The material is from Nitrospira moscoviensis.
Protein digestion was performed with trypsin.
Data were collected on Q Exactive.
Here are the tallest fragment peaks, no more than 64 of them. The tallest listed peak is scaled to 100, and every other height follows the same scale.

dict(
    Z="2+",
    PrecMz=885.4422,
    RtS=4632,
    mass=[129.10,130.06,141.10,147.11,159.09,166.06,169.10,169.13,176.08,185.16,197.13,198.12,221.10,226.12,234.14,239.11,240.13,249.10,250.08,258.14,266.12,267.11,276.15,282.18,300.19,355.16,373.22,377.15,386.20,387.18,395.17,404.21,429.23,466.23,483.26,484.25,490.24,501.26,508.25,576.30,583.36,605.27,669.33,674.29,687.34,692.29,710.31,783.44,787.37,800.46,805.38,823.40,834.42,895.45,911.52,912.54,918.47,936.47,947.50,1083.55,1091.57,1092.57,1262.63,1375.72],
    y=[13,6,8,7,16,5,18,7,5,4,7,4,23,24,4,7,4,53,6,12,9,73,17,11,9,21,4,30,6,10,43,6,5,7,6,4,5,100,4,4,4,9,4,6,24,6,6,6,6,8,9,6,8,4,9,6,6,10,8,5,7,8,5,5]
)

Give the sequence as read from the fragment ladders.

Since the precursor at m/z 885.4422 has charge 2+, its neutral mass is 1768.870 Da.

y series (read from the C-terminus; start 19.018, water plus a proton):
y1 147.11: +128.09 = K
y2 276.15: +129.04 = E
y3 404.21: +128.06 = Q
y4 501.26: +97.05 = P
y5 687.34: +186.08 = W
y6 834.42: +147.08 = F
y7 947.50: +113.08 = L/I
y? 1262.63: +315.13 = a gap (could be E + W, in either order)
y? 1375.72: +113.09 = L/I
The gap from the last y ion to the whole peptide (MH+) is 394.16, which corresponds to a gap (residues unknown)

b fragments, read from the N-terminus, starting with one proton (1.007):
b2 267.11: +266.10 = a gap (could be E + H, in either order)
b3 395.17: +128.06 = Q
b4 508.25: +113.08 = L/I
b6 710.31: +202.06 = a gap (could be A + M, or D + S, in either order)
b7 823.40: +113.09 = L/I
b8 936.47: +113.07 = L/I
b9 1083.55: +147.08 = F

Together the steps give (266.10 Da)QL(202.06 Da)LLFWPQEK, with each open stretch written as its mass. Mass does not tell L from I, so L stands for either.

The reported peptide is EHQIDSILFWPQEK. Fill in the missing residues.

- EH: calculated 266.102, observed 266.10
- DS: calculated 202.059, observed 202.06
Peptide mass: 1768.878 Da (calculated).

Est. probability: 99%
Fragment assignments:
501.26: y4
267.11: b2
249.10: b2-H2O
395.17: b3
377.15: b3-H2O
226.12: int(PQ)
687.34: y5
355.16: int(PQE)
276.15: y2
159.09: imm. W
129.10: y1-H2O
258.14: y2-H2O
936.47: b8
387.18: y3-NH3
266.12: int(HQ)
605.27: b5-H2O
805.38: b7-H2O
834.42: y6
947.50: y7
147.11: y1
239.11: a2
692.29: b6-H2O
386.20: y3-H2O
918.47: b8-H2O
404.21: y3
710.31: b6
823.40: b7
483.26: y4-H2O
1083.55: b9
1262.63: y10
429.23: int(IDSI)
1375.72: y11
490.24: b4-H2O
508.25: b4
198.12: int(PQ-CO)
669.33: y5-H2O